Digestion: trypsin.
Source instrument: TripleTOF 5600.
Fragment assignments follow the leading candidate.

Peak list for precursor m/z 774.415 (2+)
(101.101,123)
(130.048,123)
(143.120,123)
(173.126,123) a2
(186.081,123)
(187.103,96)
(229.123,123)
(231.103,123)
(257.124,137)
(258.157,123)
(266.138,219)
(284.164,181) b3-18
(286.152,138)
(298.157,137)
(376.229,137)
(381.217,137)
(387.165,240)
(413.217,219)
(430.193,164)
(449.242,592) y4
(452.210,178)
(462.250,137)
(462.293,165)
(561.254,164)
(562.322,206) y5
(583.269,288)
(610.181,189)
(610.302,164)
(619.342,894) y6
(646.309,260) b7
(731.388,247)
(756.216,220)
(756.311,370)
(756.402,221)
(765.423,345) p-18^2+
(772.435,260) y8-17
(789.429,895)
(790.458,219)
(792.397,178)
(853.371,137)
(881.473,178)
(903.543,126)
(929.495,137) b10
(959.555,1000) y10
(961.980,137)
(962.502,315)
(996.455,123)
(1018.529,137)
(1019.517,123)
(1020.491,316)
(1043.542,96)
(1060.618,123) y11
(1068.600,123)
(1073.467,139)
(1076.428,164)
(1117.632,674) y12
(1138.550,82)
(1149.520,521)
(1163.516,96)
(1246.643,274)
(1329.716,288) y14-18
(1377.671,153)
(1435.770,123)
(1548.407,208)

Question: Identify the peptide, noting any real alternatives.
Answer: LSTEGTGLGLGISNTK (secure)

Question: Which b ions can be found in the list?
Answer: b7 and b10.